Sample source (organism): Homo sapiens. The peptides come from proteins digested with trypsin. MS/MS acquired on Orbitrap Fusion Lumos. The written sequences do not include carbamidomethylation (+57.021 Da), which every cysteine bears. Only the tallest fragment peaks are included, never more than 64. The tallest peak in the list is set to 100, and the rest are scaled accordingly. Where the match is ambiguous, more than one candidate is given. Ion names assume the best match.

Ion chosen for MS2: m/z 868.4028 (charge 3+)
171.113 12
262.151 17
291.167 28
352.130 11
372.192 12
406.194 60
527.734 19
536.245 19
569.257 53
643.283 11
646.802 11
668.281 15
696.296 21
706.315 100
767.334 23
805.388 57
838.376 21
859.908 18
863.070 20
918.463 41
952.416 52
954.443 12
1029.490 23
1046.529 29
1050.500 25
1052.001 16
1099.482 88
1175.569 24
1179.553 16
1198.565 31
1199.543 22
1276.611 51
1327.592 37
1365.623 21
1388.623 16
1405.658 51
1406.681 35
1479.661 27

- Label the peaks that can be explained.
  291.167 y3 +GSK; 406.194 y4 +N[Deamidated]; 569.257 y5 +Y; 706.315 y6 +H; 805.388 y7 +V; 918.463 y8 +I; 1046.529 y9 +Q; 1175.569 y10 +E; 1276.611 y11 +T; 1405.658 y12 +E; 171.113 b2 +GI; 696.296 b7; 767.334 b8 +A; 838.376 b9 +A; 952.416 b10 +N; 1099.482 b11 +F; 1198.565 b12 +V; 1327.592 b13 +E; 1029.490 y9-NH3; 1388.623 y12-NH3

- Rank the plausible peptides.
  GIDSEGHAANFVETEQIVHYN[Deamidated]GSK
Match confidence: very high

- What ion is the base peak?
  The peak at m/z 706.315 is the ion y6, which here means the last 6 residues (HYNGSK), charge 1+.

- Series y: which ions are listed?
  y3, y4, y5, y6, y7, y8, y9, y10, y11 and y12.